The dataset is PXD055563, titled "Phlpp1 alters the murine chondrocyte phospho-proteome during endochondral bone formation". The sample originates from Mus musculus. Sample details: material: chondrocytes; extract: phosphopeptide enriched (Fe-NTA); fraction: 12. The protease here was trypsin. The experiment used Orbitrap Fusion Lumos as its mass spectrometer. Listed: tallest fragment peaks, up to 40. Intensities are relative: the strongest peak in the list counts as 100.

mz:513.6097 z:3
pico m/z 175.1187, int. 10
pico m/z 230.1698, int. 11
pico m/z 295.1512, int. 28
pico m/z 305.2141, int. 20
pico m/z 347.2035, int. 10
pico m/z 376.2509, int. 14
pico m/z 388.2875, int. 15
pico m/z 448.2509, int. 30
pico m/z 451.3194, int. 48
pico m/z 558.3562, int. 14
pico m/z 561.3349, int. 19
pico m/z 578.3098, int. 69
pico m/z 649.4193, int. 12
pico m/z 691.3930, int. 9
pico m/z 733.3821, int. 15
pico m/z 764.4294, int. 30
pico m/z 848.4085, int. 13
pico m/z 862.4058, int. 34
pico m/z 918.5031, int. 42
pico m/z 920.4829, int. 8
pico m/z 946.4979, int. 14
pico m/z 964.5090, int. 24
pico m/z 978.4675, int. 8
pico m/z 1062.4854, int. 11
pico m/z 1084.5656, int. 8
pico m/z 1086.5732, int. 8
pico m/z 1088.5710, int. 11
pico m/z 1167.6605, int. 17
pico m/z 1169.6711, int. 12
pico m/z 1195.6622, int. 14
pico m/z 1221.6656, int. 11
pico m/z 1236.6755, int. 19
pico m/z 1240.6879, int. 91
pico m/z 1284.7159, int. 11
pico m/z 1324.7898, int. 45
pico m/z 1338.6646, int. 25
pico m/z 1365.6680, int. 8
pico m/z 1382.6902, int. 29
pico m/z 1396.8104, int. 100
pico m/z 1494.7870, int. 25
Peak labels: {"y1 +R": 175.1187, "y3 +AT": 347.2035, "y4 +T": 448.2509, "y5 +L": 561.3349, "y7 +GD": 733.3821, "y8 +D": 848.4085, "b1 +(+304.21)-A": 376.2509, "b3 +SD": 578.3098, "b4 +L": 691.3930, "b7 +DGD": 978.4675, "tag ion": 305.2141}
Peptide candidates: {"(+304.21)-ASDLDGDLTATR": "good, 90%"}
PTMs: a TMTpro tag on the N-terminus | Elemental formula: C57[13C]7H108N16[15N]2O25 | Mass error: +10.7 ppm | Matched intensity: 23% | Cleavages seen: 8 of 11 | Protein match: Reticulocalbin-1 (Rcn1, Q05186) | Protein's organism: Mus musculus | Observed mass: 1537.807 Da | Residues whose order the peaks leave open: S2-D3, G6-D7, A10-T11